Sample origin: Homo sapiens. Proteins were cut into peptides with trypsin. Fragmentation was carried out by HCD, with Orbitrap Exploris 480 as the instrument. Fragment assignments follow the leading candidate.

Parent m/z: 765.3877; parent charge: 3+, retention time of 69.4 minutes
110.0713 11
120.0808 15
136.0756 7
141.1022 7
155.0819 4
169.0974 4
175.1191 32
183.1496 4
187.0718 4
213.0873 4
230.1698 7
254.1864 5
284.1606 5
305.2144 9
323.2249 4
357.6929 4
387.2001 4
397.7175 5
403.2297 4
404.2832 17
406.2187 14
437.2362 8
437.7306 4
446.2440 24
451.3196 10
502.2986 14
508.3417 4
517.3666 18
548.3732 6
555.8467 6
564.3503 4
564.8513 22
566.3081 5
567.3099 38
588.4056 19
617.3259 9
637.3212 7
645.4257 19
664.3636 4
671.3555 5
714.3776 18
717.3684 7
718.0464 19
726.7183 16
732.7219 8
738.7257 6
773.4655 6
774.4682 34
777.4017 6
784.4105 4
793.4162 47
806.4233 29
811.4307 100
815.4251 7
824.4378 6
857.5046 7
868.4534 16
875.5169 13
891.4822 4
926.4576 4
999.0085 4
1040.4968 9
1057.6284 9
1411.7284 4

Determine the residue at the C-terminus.
R, arginine.

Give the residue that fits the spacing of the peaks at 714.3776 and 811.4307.
A gap of 97.0531 fits proline (P), residue mass 97.0528.

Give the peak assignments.
175.12 y1 +R | 403.23 y3 +LD | 502.30 y4 +V | 617.33 y5 +D | 714.38 y6 +P | 357.69 y6++ | 811.43 y7 +P | 406.22 y7++ | 926.46 y8 +D | 1040.50 y9 +N | 404.28 b1 +(tmtpro)-V | 517.37 b2 +L | 588.41 b3 +A | 645.43 b4 +G | 774.47 b5 +E | 875.52 b6 +T | 793.42 y7-H2O | 857.50 b6-H2O | 1057.63 b8-H3PO4 | 187.07 internal-GE | 213.09 internal-DP | 637.32 internal-PPDVLD | 305.21 tag ion

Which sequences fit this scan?
(tmtpro)-VLAGETLS(ph)VNDPPDVLDR
How sure: fairly high

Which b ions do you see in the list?
b1, b2, b3, b4, b5 and b6.